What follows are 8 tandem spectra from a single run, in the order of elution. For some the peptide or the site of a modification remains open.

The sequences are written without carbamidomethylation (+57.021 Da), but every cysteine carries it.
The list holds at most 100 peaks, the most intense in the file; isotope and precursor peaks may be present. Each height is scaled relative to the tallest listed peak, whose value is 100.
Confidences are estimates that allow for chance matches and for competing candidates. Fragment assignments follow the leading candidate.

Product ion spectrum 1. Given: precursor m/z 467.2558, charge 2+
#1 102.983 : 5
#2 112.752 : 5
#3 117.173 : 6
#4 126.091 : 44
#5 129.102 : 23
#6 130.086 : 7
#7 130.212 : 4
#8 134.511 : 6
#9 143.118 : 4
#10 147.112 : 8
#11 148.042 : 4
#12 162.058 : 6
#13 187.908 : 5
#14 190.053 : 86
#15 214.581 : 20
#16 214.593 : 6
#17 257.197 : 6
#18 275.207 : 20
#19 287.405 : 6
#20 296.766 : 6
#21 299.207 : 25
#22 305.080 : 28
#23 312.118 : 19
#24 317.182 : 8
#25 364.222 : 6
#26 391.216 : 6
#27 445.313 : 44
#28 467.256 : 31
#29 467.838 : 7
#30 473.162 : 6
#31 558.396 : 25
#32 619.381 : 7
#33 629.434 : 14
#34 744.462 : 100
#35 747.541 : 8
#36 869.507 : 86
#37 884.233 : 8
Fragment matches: 147.112 -> y1; 275.207 -> y2; 445.313 -> y3; 558.396 -> y4; 629.434 -> y5; 744.462 -> y6; 190.053 -> b1; 305.080 -> b2; 129.102 -> y1-H2O; 130.086 -> y1-NH3; 257.197 -> y2-H2O; 364.222 -> y6-NH3^2; 312.118 -> b3-CH4SO; 162.058 -> a1; 467.256 -> parent^2; 299.207 -> int(K(ac)K); 126.091 -> imm K(ac)-NH3; 143.118 -> imm K(ac)
Candidate peptides:
  (ac)-M(ox)DAIK(ac)KK [98%]
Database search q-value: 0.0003

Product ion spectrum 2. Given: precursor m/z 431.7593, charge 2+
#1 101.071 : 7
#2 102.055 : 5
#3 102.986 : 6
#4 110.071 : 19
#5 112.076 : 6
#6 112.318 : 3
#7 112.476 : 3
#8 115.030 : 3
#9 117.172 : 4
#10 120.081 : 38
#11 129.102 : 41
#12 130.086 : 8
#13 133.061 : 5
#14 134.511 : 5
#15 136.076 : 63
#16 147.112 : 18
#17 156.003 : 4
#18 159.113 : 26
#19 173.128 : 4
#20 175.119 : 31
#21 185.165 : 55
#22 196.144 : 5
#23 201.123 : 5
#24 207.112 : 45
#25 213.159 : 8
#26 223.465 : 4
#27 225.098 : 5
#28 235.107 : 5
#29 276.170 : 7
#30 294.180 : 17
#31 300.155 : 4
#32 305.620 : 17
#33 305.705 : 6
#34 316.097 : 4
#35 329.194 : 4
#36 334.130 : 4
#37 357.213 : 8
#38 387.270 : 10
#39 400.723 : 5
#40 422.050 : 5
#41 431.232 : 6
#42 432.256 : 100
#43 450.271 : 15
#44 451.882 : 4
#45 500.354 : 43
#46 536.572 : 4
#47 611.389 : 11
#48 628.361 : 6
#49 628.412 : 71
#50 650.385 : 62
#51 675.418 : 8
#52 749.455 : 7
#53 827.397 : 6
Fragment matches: -
Candidate peptides: none found

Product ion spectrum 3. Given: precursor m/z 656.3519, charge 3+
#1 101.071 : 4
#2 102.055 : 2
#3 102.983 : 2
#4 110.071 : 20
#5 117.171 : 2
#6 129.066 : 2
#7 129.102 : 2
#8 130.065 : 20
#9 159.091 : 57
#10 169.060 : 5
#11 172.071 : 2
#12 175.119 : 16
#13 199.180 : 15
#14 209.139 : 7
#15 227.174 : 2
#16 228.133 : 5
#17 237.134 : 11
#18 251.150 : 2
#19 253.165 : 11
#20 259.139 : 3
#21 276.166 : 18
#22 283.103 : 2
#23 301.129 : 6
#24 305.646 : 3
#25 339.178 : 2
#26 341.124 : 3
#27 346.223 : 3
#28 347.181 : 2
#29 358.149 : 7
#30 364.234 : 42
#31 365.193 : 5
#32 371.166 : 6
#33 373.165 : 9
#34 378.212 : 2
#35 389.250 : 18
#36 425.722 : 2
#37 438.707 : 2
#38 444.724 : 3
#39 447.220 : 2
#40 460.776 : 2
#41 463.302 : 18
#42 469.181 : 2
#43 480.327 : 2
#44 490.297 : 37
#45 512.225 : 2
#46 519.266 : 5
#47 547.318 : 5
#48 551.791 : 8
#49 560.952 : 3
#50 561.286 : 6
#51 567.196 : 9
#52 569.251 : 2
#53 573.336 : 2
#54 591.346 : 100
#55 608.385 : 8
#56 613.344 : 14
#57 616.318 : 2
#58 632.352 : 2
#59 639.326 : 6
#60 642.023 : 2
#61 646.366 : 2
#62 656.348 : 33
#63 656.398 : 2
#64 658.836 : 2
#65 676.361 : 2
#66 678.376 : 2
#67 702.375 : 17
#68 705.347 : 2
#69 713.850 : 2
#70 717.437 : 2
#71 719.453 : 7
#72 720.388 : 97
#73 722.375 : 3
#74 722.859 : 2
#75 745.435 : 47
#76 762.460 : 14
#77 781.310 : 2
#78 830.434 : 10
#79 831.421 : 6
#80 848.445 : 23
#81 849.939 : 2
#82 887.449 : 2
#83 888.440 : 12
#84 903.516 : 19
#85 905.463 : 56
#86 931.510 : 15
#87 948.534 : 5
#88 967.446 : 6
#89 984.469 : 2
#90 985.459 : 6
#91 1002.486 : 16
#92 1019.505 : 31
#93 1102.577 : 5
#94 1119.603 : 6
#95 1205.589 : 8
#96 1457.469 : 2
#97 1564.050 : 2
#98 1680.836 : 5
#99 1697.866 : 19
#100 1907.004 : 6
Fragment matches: -
Candidate peptides: unidentified

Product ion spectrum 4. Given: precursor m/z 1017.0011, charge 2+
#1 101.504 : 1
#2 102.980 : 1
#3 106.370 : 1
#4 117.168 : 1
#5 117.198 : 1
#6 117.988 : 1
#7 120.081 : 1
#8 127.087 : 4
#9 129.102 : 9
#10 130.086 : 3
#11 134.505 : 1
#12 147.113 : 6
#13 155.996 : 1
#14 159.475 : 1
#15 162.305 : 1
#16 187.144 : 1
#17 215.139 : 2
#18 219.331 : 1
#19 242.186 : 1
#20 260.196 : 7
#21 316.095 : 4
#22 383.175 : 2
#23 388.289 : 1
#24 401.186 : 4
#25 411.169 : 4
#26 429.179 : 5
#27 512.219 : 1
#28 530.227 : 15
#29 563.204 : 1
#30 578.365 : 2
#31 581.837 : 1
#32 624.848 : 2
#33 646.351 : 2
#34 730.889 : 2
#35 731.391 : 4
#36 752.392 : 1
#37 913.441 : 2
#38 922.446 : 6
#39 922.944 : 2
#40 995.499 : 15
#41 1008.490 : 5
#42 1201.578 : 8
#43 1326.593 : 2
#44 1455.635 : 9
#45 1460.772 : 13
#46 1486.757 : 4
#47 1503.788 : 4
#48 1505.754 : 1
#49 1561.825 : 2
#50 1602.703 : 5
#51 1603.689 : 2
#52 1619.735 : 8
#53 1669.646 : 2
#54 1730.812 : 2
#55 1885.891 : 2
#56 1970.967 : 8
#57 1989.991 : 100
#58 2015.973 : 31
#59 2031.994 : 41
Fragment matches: -
Candidate peptides: not identified

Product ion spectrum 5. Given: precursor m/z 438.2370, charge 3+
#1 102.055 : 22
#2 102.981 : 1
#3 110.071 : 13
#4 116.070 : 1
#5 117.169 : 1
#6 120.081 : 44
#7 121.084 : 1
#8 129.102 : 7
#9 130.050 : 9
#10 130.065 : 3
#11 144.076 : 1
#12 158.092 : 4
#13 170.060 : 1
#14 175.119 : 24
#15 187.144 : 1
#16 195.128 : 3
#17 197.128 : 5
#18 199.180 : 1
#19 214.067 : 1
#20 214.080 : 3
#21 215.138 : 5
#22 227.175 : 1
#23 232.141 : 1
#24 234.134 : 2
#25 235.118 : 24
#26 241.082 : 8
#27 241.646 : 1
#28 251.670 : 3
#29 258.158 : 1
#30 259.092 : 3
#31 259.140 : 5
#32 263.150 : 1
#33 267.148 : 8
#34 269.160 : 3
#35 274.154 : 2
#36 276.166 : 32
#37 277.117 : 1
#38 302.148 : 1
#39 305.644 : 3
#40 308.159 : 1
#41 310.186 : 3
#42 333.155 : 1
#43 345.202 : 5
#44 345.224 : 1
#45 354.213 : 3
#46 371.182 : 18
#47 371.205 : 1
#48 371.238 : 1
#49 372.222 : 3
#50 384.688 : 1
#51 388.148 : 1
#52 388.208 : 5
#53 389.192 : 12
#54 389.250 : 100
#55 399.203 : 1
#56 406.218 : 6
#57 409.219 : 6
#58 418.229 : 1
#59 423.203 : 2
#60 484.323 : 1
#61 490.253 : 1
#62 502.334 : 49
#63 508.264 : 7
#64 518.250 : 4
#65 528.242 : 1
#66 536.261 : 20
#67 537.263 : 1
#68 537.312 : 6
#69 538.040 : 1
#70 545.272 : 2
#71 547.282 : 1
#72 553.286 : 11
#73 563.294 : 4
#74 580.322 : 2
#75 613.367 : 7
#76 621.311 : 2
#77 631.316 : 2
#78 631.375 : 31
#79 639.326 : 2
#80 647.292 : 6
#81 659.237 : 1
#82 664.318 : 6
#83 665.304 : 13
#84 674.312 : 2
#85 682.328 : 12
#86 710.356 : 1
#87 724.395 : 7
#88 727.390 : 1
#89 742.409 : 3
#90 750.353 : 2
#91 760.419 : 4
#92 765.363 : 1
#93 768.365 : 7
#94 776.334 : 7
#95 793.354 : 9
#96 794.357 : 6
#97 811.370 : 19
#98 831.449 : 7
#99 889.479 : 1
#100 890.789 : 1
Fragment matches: 175.119 -> y1; 276.166 -> y2; 389.250 -> y3; 195.128 -> y3^2; 502.334 -> y4; 251.670 -> y4^2; 811.370 -> b5; 158.092 -> y1-NH3; 258.158 -> y2-H2O; 259.140 -> y2-NH3; 371.238 -> y3-H2O; 372.222 -> y3-NH3; 484.323 -> y4-H2O
Candidate peptides:
  QYYK(ac)WILTR [30%]

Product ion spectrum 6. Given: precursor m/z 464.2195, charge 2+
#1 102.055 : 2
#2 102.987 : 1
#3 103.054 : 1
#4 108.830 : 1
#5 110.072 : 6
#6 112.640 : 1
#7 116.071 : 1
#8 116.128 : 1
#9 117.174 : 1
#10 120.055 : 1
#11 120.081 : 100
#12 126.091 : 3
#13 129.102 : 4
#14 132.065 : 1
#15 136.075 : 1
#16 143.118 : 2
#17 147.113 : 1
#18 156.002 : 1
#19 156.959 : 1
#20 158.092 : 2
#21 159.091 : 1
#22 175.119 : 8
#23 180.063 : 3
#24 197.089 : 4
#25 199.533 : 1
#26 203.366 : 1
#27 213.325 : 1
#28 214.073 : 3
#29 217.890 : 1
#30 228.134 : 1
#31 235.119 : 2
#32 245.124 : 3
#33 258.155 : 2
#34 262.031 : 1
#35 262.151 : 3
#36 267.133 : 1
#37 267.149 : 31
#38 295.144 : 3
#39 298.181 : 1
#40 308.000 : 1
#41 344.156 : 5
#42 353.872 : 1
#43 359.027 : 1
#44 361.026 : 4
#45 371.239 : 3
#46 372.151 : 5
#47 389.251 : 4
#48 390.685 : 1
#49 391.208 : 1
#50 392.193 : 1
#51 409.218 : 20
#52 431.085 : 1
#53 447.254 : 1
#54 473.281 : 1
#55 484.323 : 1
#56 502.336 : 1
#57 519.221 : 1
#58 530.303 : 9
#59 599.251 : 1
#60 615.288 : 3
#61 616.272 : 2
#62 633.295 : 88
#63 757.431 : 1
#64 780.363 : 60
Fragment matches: 175.119 -> y1; 633.295 -> y6; 780.363 -> y7; 390.685 -> y7^2; 295.144 -> b2; 158.092 -> y1-NH3; 615.288 -> y6-H2O; 616.272 -> y6-NH3; 267.149 -> a2; 344.156 -> int(SQGA); 120.081 -> imm F
Candidate peptides:
  FFDSQGAR [45%]

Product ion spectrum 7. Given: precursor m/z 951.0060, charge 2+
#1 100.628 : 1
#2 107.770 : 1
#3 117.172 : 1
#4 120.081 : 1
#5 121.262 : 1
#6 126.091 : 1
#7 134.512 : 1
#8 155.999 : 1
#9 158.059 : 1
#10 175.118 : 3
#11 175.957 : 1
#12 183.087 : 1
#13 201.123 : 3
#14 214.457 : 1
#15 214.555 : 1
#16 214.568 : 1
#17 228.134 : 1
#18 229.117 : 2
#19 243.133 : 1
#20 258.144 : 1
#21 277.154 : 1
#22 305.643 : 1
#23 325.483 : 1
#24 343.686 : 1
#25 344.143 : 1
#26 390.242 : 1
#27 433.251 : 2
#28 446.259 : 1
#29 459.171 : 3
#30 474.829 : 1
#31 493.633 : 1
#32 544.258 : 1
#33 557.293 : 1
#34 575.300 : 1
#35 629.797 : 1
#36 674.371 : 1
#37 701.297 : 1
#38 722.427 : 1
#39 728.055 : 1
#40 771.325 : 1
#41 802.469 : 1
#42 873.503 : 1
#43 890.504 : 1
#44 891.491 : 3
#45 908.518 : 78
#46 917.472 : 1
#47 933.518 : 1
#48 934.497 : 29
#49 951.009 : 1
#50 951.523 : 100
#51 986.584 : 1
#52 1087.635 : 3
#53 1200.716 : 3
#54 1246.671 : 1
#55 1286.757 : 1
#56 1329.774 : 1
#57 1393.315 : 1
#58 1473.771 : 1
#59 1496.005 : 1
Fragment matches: 446.259 -> y3; 575.300 -> y4; 674.371 -> y5; 802.469 -> y6; 873.503 -> y7; 986.584 -> y8; 1087.635 -> y9; 1200.716 -> y10; 229.117 -> b2; 344.143 -> b3; 459.171 -> b4; 701.297 -> b6; 258.144 -> y2-H2O; 557.293 -> y4-H2O; 201.123 -> a2; 951.009 -> parent^2; 126.091 -> imm K(ac)-NH3
Candidate peptides:
  DIDDLELTLAKVEK(ac)EK [85%]
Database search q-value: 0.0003

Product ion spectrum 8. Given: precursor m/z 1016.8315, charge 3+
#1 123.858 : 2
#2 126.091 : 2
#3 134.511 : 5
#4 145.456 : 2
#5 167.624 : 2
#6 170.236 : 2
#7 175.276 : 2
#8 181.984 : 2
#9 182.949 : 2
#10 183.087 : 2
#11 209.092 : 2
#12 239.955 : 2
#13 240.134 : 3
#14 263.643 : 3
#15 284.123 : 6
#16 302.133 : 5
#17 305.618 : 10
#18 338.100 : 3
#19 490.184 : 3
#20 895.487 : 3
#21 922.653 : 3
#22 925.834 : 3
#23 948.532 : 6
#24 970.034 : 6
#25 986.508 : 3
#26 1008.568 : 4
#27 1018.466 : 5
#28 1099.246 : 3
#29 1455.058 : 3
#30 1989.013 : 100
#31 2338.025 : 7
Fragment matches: 895.487 -> y7; 1008.568 -> y8; 1989.013 -> y18; 302.133 -> b3; 986.508 -> y18-NH3^2; 284.123 -> b3-H2O; 126.091 -> imm K(ac)-NH3
Candidate peptides:
  DSVLCK(ac)WEPPLDDGGSEIINYTLEKK [60%]

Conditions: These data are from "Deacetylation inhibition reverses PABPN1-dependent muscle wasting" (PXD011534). Sample origin: Mus musculus. The sample: genotype: PABPN1 knockdown (shRNA); extract: acetyl-lysine peptide enrichment. Peptides were produced with trypsin as the protease. Tandem mass spectra were obtained on Q Exactive.